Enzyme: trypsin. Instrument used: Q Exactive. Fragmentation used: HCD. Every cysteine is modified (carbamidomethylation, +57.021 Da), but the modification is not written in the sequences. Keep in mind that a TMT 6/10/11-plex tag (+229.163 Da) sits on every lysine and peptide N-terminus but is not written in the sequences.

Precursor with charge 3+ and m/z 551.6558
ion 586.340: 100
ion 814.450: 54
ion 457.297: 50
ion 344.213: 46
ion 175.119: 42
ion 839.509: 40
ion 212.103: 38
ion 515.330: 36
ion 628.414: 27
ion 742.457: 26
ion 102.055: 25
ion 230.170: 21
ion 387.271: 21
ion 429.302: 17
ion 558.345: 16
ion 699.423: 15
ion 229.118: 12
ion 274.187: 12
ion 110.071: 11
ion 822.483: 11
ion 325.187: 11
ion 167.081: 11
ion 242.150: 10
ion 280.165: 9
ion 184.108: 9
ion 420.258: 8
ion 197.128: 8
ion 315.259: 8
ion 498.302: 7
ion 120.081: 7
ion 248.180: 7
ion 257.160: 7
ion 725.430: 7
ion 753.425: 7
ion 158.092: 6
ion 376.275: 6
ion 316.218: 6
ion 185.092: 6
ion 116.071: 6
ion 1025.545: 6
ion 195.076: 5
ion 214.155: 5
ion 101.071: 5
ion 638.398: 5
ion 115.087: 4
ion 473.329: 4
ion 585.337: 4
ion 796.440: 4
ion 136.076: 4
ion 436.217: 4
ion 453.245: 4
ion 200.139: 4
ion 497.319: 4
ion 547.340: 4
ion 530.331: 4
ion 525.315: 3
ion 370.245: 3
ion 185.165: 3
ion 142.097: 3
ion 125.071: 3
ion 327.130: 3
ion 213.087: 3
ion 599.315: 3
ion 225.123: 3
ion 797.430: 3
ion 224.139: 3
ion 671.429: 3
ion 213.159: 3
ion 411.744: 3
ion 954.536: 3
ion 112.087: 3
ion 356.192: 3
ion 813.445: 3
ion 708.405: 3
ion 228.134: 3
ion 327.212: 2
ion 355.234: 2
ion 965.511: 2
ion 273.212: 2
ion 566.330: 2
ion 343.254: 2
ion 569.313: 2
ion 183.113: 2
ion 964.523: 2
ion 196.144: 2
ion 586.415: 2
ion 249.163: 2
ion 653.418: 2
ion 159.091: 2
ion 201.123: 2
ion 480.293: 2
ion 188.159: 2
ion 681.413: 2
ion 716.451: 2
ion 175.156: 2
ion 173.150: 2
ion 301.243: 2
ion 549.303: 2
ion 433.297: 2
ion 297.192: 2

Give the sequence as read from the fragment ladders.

Given a precursor m/z of 551.6558 and a charge of 3+, the neutral mass equals 1651.946 Da.

Series: y; read from: C-terminus; start: water plus a proton (19.018):
y1 175.119: +156.101 = R
y2 274.187: +99.068 = V
y3 387.271: +113.084 = L/I
y4 515.330: +128.059 = Q
y5 628.414: +113.084 = L/I
y6 742.457: +114.043 = N
y7 839.509: +97.052 = P
y8 954.536: +115.027 = D
From the end of the y ladder to the whole peptide (MH+): 698.42 = an open gap

The b ions, taken from the N-terminus, build up from a proton (1.007):
b1 344.213: +343.206 = N with the terminal +229.16
b2 457.297: +113.084 = L/I
b3 586.340: +129.043 = E
b4 699.423: +113.083 = L/I
b5 814.450: +115.027 = D
b7 1025.545: +211.095 = a mass that would fit N + P

Match = NLEIDPNIQLVR, mass (calc.) = 1651.946 Da. These steps cannot tell L from I.

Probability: 0.99
Fragment matches: 101.071 = imm(Q), 102.055 = imm(E), 112.087 = imm(R-NH3), 158.092 = y1-NH3, 175.119 = y1, 184.108 = internal-PN-CO, 185.092 = internal-DP-CO, 185.165 = internal-LV-CO, 200.139 = internal-NI-CO, 201.123 = internal-ID-CO, 212.103 = internal-PN, 213.087 = internal-DP, 213.159 = internal-LV, 214.155 = internal-IQ-CO, 228.134 = internal-NI, 229.118 = internal-ID, 230.170 = whole tag, 242.150 = internal-IQ, 257.160 = y2-NH3, 274.187 = y2, 316.218 = a1, 325.187 = internal-PNI, 327.130 = internal-DPN, 344.213 = b1, 355.234 = internal-IQL, 356.192 = internal-NIQ, 370.245 = y3-NH3, 387.271 = y3, 411.744 = y7-NH3(2+), 420.258 = y7(2+), 429.302 = a2, 453.245 = internal-PNIQ, 457.297 = b2, 497.319 = y4-H2O, 498.302 = y4-NH3, 515.330 = y4, 558.345 = a3, 566.330 = internal-PNIQL, 569.313 = b3-NH3, 586.340 = b3, 628.414 = y5, 671.429 = a4, 681.413 = b4-H2O, 699.423 = b4, 725.430 = y6-NH3, 742.457 = y6, 796.440 = b5-H2O, 797.430 = b5-NH3, 814.450 = b5, 822.483 = y7-NH3, 839.509 = y7, 954.536 = y8, 1025.545 = b7